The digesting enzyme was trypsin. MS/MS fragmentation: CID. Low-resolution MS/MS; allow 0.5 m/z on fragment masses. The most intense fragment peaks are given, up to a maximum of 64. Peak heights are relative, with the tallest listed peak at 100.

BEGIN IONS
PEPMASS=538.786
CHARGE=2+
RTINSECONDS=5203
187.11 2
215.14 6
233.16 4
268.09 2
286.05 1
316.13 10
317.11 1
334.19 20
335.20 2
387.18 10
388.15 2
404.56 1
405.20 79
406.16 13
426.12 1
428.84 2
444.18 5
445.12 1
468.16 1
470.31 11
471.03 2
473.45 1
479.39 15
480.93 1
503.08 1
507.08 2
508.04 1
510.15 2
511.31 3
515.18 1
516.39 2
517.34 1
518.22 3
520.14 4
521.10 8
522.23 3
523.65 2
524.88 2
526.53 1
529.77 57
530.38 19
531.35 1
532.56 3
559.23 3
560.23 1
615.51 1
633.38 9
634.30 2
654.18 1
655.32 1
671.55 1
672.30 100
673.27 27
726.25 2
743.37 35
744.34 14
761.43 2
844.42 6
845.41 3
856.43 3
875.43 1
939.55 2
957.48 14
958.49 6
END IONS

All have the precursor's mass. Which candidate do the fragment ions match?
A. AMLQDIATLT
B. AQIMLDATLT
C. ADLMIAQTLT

Answer: A

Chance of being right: 99%
Fragment assignments: 233.16 y2 +LT, 334.19 y3 +T, 405.20 y4 +A, 518.22 y5 +I, 633.38 y6 +D, 316.13 b3 +AML, 444.18 b4 +Q, 559.23 b5 +D, 672.30 b6 +I, 743.37 b7 +A, 844.42 b8 +T, 957.48 b9 +L, 215.14 y2-H2O, 387.18 y4-H2O, 856.43 y8-H2O, 529.77 prec-H2O++, 388.15 y4-H2O isotope, 406.16 y4 isotope, 445.12 b4 isotope, 560.23 b5 isotope, 634.30 y6 isotope, 673.27 b6 isotope, 845.41 b8 isotope, 958.49 b9 isotope